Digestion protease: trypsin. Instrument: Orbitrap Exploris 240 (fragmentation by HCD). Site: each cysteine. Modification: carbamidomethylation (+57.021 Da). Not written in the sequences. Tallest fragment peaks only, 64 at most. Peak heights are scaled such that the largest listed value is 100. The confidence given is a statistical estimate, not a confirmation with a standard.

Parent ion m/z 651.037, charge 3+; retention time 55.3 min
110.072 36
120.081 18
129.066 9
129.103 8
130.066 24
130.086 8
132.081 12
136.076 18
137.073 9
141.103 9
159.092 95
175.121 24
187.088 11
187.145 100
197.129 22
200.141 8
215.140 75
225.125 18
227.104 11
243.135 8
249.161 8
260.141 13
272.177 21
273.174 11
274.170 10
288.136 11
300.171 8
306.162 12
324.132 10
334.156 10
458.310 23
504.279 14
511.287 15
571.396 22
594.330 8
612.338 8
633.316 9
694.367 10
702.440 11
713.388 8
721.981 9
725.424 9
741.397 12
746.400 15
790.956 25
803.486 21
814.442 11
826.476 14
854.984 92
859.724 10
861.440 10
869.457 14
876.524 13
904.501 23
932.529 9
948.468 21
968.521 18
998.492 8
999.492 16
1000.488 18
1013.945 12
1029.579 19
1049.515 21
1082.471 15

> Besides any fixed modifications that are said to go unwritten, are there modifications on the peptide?
The answer is no.

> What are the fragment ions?
y1 175.121
a2 215.140
b2-H2O 225.125
b2 243.135
y4 458.310
y5 571.396
b7-H2O 694.367
y6 702.440
y14²⁺ 790.956
y7 803.486
y15²⁺ 826.476
y16²⁺ 854.984
b9-H2O 904.501
y8 932.529
y9 1029.579

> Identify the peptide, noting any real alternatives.
ELGAGQRPLPETMIALVR
Estimated probability: 99%
Competing matches: -

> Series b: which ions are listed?
b2.

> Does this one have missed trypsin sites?
None were missed.